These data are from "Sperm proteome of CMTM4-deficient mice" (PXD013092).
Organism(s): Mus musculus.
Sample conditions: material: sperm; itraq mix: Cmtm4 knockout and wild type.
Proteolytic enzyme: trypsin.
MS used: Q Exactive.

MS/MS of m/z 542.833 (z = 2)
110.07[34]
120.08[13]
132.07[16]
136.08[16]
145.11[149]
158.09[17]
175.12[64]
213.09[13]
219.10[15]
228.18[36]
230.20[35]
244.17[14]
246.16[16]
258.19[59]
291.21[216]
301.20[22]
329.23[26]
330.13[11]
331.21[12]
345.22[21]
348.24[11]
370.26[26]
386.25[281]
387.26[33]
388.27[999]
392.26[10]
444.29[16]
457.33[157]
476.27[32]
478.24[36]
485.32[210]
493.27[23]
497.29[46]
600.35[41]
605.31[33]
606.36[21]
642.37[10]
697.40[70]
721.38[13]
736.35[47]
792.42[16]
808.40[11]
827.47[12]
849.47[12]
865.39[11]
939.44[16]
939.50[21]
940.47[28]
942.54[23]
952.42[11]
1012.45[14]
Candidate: (+144.10)-LAGVPDPK(+144.10) (0.99)
Chemical formula: C44[13C]6H85N11[15N]2O13
Calculated mass: 1083.6532 Da
Matched intensity: 74%
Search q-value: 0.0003
Protein match: Glycerol-3-phosphate phosphatase (Pgp, Q8CHP8)
Protein positions: 113-120
Organism: Mus musculus
Observed mass: 1083.651 Da
Peak identities:
145.11	tag ion
213.09	internal-PD
230.20	a1
258.19	b1
291.21	y1
329.23	b2
370.26	y2-H2O
386.25	b3
388.27	y2
457.33	a4
485.32	b4
600.35	y4
697.40	b6
827.47	y7